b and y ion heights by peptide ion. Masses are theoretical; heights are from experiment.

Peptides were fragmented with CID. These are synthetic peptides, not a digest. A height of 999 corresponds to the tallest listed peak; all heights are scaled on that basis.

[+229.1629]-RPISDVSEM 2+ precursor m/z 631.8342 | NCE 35
342.22 (40) b4 2+
366.13 (10) y3
386.27 (60) b1
399.74 (999) b5 2+
449.27 (90) b6 2+
465.20 (10) y4
483.32 (60) b2
492.79 (200) b7 2+
557.31 (639) b8 2+
580.23 (20) y5
596.41 (30) b3
683.44 (10) b4
780.34 (10) y7
798.47 (120) b5
877.40 (40) y8
897.54 (90) b6
984.57 (70) b7
1113.61 (50) b8

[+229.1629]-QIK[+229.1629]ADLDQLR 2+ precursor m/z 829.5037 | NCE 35
288.20 (10) y2
358.23 (100) b1
415.72 (40) y7 2+
416.26 (639) y3
471.31 (50) b2
507.82 (140) b5 2+
531.29 (30) y4
564.36 (20) b6 2+
594.35 (30) y8 2+
621.88 (340) b7 2+
644.37 (929) y5
650.89 (90) y9 2+
685.91 (200) b8 2+
742.45 (130) b9 2+
759.40 (60) y6
899.61 (60) b4
1014.63 (999) b5
1127.72 (50) b6
1187.69 (70) y8
1242.75 (649) b7
1300.78 (80) y9
1370.80 (40) b8
1483.89 (100) b9

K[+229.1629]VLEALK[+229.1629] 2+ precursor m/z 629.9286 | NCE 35
345.22 (10) y4 2+
376.28 (889) y1
401.77 (20) y5 2+
442.29 (10) b6 2+
457.33 (999) b2
489.36 (819) y2
560.40 (40) y3
570.42 (40) b3
689.44 (10) y4
699.46 (40) b4
770.50 (639) b5
802.52 (659) y5
883.58 (609) b6
901.59 (120) y6

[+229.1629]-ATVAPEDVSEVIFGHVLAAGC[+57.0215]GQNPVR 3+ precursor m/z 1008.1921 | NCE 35
371.24 (61) y3
485.28 (30) y4
501.32 (151) b3
515.25 (61) y10 2+
571.79 (61) y11 2+
572.36 (424) b4
621.32 (151) y12 2+
669.41 (61) b5
670.36 (121) y6
689.85 (242) y13 2+
718.36 (182) y14 2+
791.90 (182) y15 2+
798.46 (121) b6
830.39 (212) y7
848.44 (182) y16 2+
887.42 (636) y8
891.47 (757) b15 2+
897.98 (272) y17 2+
913.48 (666) b7
941.00 (999) b16 2+
958.45 (908) y9
962.50 (212) y18 2+
997.54 (454) b17 2+
1012.55 (91) b8
1029.49 (545) y10
1033.06 (424) b18 2+
1055.55 (212) y20 2+
1068.58 (636) b19 2+
1097.09 (61) b20 2+
1113.06 (121) y21 2+
1142.57 (999) y11
1177.11 (151) b21 2+
1205.62 (151) b22 2+
1226.11 (242) y23 2+
1228.63 (182) b10
1241.64 (484) y12
1261.63 (121) y24 2+
1269.65 (212) b23 2+
1311.16 (91) y25 2+
1326.67 (272) b24 2+
1327.69 (333) b11
1361.68 (182) y26 2+
1375.19 (30) b25 2+
1378.70 (212) y13
1424.73 (333) b26 2+
1435.72 (272) y14
1440.78 (242) b12
1582.79 (151) y15
1587.85 (212) b13
1644.87 (242) b14
1695.87 (30) y16

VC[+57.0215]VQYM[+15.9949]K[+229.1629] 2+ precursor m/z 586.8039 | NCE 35
260.11 (340) b2
359.17 (280) b3
376.28 (719) y1
407.72 (110) y4 2+
457.25 (509) y5 2+
487.23 (430) b4
523.31 (999) y2
537.27 (599) y6 2+
650.30 (350) b5
686.37 (899) y3
797.33 (270) b6
814.43 (729) y4
913.50 (490) y5

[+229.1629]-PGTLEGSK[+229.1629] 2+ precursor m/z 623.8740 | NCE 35
325.19 (30) y4 2+
376.28 (400) y1
381.73 (20) y5 2+
384.24 (130) b2
432.26 (20) y6 2+
460.77 (30) y7 2+
463.31 (150) y2
485.29 (350) b3
520.33 (999) y3
598.38 (390) b4
649.37 (460) y4
727.42 (789) b5
762.46 (390) y5
784.44 (150) b6
863.50 (170) y6
871.47 (180) b7
920.53 (200) y7